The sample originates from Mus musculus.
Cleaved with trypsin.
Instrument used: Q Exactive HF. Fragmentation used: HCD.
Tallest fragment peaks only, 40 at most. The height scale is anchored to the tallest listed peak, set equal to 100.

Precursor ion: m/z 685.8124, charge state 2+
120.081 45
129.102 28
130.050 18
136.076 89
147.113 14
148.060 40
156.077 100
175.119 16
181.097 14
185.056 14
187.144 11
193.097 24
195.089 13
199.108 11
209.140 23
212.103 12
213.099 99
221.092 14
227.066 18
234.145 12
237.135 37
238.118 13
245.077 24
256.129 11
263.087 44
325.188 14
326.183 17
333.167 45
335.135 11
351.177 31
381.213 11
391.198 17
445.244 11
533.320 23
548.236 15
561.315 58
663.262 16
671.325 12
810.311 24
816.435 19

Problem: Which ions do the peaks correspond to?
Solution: 130.050 y1-H2O, 136.076 Imm-Y, 148.060 y1, 181.097 int(PT-H2O), 193.097 int(GY-CO), 199.108 int(PT), 209.140 a2, 212.103 int(NP), 221.092 int(GY), 237.135 b2, 238.118 int(PTG-H2O), 245.077 y2-H2O, 256.129 int(PTG), 263.087 y2, 325.188 int(NPL), 333.167 b3-H2O, 351.177 b3, 533.320 a5, 548.236 int(PTGYE), 561.315 b5, 663.262 int(PTGYED), 810.311 y7, 816.435 b8

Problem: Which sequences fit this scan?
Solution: {"HVNPLPTGYEDE": "99%"}

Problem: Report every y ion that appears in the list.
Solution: y1, y2 and y7.

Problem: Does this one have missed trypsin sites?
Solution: No missed sites.